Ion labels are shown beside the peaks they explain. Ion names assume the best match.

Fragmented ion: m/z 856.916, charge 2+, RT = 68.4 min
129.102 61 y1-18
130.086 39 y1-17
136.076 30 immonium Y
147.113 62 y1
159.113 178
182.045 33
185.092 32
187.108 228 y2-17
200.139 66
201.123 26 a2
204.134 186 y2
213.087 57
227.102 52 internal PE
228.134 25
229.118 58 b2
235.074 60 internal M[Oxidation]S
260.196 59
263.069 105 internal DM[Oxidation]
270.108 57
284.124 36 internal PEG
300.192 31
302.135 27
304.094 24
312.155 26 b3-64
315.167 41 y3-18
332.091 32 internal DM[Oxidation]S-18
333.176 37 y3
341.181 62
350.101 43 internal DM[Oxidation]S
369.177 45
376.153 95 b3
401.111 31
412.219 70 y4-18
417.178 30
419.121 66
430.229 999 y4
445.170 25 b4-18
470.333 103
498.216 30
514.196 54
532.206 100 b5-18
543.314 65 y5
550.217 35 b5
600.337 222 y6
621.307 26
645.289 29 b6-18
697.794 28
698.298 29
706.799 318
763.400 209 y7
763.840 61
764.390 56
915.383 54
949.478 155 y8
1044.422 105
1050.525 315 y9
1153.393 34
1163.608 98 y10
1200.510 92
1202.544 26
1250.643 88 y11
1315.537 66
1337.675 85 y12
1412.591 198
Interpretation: IDM[Oxidation]SSITWYGLPEGK
How sure: high
Chemical formula: C77H117N17O25S | Calculated monoisotopic mass: 1711.8127 Da | Matched intensity: 64% | Bond coverage: 13 of 14 | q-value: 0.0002 | Source protein: Putative RagB/SusD domain protein (PBR_0605, D8DZJ9) | Taxon: Segatella baroniae | Residues whose order the peaks leave open: I1-D2

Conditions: Species: Segatella baroniae B14. The sample: strain: B14; material: cells; medium: M2-B. Proteolysis was carried out with trypsin. Fragmentation: HCD; instrument: Q Exactive HF.